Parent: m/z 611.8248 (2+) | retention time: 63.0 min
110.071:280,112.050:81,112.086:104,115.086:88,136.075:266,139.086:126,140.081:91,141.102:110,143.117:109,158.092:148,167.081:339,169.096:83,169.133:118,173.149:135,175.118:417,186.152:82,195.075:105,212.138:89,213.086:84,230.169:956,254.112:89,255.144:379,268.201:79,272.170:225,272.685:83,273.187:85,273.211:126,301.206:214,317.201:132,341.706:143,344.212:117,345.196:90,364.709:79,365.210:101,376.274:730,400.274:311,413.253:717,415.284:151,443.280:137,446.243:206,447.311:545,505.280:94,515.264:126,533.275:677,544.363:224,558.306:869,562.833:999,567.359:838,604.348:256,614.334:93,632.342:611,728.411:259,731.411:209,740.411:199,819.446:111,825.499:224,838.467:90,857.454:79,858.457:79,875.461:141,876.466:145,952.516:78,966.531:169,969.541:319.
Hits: {"[+229.1629]-GGVDVT[+79.9663]LPR": "secure"}
Calculated mass: 1221.6321 Da; Error: +2.4 ppm; From protein: Neuroblast differentiation-associated protein AHNAK (AHNAK, Q09666); Residues: 585-593; Taxon: Homo sapiens; Stretches of unproven order: G1-G2, V5-L7
Annotation:
112.086 Imm-R-17
158.092 y1-17
175.118 y1
230.169 tag ion
255.144 y2-17
272.170 y2
344.212 b2
415.284 a3
443.280 b3
558.306 b4
562.833 p-98^2
567.359 y5-98
740.411 b6-98
838.467 y8-98

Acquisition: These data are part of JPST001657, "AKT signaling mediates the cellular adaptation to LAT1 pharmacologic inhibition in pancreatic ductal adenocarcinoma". The sample material stems from Homo sapiens. The digesting enzyme was trypsin. Acquisition instrument: Q Exactive.